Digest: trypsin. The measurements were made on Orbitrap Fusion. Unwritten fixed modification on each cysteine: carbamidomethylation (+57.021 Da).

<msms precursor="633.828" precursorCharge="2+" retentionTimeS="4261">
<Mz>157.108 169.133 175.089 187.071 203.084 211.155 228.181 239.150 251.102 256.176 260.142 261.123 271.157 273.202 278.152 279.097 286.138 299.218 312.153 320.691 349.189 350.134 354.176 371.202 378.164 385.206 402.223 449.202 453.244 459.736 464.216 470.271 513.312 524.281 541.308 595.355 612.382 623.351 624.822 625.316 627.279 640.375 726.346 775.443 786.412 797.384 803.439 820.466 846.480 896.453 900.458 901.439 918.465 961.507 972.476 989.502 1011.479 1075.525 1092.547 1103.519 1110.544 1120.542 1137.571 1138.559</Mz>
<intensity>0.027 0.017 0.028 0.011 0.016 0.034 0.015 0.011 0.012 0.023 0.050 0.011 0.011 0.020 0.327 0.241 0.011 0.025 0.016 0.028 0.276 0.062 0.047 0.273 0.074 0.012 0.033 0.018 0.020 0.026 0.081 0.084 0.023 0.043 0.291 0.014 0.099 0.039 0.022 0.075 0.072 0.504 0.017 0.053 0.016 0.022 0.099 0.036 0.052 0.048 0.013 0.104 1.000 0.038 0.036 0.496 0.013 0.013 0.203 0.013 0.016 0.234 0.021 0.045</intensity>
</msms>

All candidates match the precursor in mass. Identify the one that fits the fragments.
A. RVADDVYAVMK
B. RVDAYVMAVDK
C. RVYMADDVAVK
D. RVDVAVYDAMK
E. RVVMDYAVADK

Option D: RVDVAVYDAMK.

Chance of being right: 99%
Fragment annotation: [(278.152, "y2"), (349.189, "y3"), (464.216, "y4"), (627.279, "y5"), (726.346, "y6"), (797.384, "y7"), (896.453, "y8"), (1011.479, "y9"), (1110.544, "y10"), (256.176, "b2"), (371.202, "b3"), (470.271, "b4"), (541.308, "b5"), (271.157, "b5 2+"), (640.375, "b6"), (320.691, "b6 2+"), (803.439, "b7"), (402.223, "b7 2+"), (918.465, "b8"), (459.736, "b8 2+"), (989.502, "b9"), (1120.542, "b10"), (260.142, "y2-H2O"), (261.123, "y2-NH3"), (239.150, "b2-NH3"), (354.176, "b3-NH3"), (453.244, "b4-NH3"), (524.281, "b5-NH3"), (623.351, "b6-NH3"), (786.412, "b7-NH3"), (900.458, "b8-H2O"), (901.439, "b8-NH3"), (972.476, "b9-NH3"), (1103.519, "b10-NH3"), (228.181, "a2"), (513.312, "a5"), (612.382, "a6"), (775.443, "a7"), (961.507, "a9"), (1092.547, "a10"), (624.822, "precursor-H2O 2+"), (625.316, "precursor-NH3 2+"), (175.089, "int. AM-CO"), (187.071, "int. DA"), (203.084, "int. AM"), (251.102, "int. YD-CO"), (279.097, "int. YD"), (286.138, "int. DVA"), (350.134, "int. YDA"), (378.164, "int. VYD"), (385.206, "int. VDVA"), (449.202, "int. AVYD")]